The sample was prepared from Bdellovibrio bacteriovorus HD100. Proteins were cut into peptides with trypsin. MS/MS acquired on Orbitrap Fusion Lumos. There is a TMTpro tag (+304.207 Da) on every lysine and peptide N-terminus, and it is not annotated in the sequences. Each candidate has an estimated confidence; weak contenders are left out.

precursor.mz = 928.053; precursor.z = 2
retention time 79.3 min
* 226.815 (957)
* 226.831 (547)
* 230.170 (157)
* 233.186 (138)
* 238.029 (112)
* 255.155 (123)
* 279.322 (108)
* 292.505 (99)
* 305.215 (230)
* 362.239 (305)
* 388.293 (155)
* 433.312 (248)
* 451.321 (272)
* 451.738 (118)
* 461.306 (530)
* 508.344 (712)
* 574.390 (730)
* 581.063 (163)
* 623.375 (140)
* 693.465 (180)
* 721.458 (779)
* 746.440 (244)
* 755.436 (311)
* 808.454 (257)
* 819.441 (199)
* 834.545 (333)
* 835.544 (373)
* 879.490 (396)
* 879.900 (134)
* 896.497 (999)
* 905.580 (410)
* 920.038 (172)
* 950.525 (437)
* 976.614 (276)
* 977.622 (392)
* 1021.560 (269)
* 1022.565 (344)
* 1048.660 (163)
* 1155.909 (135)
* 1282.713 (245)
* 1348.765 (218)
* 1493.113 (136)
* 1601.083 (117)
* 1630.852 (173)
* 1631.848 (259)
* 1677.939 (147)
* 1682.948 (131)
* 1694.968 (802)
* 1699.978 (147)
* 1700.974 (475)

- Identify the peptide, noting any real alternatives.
  GVIFIAAAANDGK (very strong)

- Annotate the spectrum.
  305.215 is tag ion; 362.239 is b1; 433.312 is a2; 451.321 is y1; 461.306 is b2; 508.344 is y2; 574.390 is b3; 623.375 is y3; 693.465 is a4; 721.458 is b4; 808.454 is y5; 834.545 is b5; 879.490 is y6; 905.580 is b6; 950.525 is y7; 976.614 is b7; 1021.560 is y8; 1022.565 is y8 isotope

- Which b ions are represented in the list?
  b1, b2, b3, b4, b5, b6 and b7.

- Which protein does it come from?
  Protease (Bd2692, Q6MJS6), residues 256 to 268.